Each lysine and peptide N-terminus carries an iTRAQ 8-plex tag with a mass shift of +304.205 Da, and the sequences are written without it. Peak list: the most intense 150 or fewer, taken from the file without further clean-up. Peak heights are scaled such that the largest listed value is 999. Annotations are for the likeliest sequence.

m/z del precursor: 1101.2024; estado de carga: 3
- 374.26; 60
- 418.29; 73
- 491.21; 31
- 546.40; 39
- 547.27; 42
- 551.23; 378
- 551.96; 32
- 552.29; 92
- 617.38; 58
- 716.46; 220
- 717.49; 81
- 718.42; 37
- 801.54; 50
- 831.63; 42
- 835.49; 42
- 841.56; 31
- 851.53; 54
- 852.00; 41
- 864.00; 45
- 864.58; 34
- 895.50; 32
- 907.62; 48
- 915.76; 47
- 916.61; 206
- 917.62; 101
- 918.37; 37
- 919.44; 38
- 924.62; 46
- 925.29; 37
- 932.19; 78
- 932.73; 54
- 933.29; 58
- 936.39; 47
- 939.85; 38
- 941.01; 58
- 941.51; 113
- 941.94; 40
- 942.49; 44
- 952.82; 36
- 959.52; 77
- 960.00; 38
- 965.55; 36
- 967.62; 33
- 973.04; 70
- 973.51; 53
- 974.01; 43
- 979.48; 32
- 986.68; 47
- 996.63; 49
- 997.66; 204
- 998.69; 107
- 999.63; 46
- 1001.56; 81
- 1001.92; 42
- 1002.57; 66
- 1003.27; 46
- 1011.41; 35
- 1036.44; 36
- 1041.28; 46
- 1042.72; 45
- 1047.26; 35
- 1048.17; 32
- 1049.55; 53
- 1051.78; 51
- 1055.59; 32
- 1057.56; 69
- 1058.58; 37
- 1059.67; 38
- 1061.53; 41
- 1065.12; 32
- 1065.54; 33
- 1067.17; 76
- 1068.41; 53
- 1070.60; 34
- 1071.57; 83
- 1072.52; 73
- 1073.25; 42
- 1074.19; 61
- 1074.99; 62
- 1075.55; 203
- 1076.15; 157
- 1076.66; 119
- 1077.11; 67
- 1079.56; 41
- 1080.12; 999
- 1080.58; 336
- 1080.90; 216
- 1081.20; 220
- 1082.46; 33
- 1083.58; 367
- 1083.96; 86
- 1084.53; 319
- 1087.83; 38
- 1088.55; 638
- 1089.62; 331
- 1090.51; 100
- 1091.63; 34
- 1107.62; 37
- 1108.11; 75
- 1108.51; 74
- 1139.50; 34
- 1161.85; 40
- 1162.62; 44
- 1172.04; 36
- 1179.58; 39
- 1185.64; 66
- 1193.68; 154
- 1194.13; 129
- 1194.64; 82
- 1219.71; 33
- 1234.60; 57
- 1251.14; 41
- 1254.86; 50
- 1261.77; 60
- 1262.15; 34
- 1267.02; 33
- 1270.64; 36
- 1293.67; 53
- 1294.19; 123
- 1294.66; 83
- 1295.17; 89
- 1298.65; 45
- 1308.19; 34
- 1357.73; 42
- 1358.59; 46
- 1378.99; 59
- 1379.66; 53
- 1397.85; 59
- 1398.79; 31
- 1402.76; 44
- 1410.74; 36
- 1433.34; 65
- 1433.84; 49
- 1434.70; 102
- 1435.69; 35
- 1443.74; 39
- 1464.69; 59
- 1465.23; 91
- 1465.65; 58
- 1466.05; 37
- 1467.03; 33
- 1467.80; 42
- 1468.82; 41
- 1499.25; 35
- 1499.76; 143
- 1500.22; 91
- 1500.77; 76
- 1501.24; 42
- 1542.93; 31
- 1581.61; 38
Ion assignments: 374.26: y4, 716.46: y8, 1088.55: y12, 1357.73: y15, 1193.68: y25^2+, 418.29: b1, 617.38: b3, 801.54: b5, 916.61: b6, 1500.22: b28^2+, 1071.57: y12-17, 717.49: y8 isotope, 917.62: b6 isotope, 1089.62: y12 isotope
Peptide call: LQAALDNEAGGRPAM(ox)EPGN(deam)GSLDLGGDAAGR
Match probability: 75%
Measured neutral mass: 3300.585 Da

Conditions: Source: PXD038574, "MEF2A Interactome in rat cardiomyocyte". The sample originates from Rattus norvegicus. Conditions of this sample: strain: Sprague Dawley; material: primary neonatal cardiomyocytes; treatment: anti-Flag immunoprecipitation; medium: DMEM/F12 with 10% fetal bovine serum; mixed conditions: 3 Flag-MEF2A transfected and 3 non-transfected control IPs. Digestion was done with trypsin. The measurements used Orbitrap Fusion as the mass spectrometer and CID for fragmentation. Fragments were measured at unit resolution, so match them within 0.5 m/z.